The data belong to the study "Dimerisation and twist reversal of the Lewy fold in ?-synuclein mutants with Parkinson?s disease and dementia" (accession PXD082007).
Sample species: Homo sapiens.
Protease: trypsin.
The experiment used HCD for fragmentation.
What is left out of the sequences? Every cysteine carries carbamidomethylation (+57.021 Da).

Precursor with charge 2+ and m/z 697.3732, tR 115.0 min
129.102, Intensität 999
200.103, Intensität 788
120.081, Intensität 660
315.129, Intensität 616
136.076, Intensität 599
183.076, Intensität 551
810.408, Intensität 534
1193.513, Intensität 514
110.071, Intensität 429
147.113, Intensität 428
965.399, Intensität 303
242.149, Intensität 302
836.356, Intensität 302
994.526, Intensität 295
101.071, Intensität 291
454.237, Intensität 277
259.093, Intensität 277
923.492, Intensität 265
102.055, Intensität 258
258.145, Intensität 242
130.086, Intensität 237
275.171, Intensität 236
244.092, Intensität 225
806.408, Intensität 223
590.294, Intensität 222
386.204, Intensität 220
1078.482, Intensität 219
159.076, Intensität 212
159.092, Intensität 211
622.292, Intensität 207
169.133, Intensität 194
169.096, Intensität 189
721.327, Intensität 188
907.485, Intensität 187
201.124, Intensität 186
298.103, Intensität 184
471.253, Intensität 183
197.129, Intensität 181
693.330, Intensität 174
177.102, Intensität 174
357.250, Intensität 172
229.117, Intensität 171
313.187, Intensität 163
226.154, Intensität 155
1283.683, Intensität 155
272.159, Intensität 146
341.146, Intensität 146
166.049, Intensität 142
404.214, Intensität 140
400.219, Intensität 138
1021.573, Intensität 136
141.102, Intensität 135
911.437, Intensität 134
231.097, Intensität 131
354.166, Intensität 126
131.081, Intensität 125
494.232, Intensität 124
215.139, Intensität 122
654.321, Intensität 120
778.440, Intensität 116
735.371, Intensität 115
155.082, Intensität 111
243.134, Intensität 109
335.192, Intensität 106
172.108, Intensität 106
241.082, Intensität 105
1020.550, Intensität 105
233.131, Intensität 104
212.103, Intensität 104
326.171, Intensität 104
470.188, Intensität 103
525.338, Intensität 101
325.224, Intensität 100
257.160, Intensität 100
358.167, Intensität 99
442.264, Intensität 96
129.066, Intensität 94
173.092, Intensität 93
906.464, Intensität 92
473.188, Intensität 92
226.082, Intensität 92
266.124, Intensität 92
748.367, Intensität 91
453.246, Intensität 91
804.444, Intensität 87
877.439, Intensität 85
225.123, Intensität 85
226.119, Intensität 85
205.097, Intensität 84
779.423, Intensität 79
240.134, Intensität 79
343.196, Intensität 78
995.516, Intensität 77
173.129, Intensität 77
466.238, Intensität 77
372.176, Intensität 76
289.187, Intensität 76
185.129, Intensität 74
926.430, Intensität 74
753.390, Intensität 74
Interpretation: SALQAIGVEAHQAV
Confidence in the match: 0.99
Mods: none; Monoisotopic mass: 1392.7361 Da; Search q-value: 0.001; Source protein: Phospholysine phosphohistidine inorganic pyrophosphate phosphatase (LHPP, Q9H008); Position in protein: 197-210; Protein's organism: Homo sapiens; Measured neutral mass: 1392.732 Da; Order not fixed by the main ion series: S1-A2, E9-A10, H11-V14
Peak assignments:
* 101.07 = Q immonium
* 102.06 = E immonium
* 110.07 = H immonium
* 131.08 = a(2)
* 159.08 = b(2)
* 272.16 = b(3)
* 400.22 = b(4)
* 453.25 = b(5)-H2O
* 454.24 = y(4)
* 471.25 = b(5)
* 654.32 = y(6)
* 735.37 = y(7)-H2O
* 753.39 = y(7)
* 810.41 = y(8)
* 906.46 = y(9)-NH3
* 923.49 = y(9)
* 994.53 = y(10)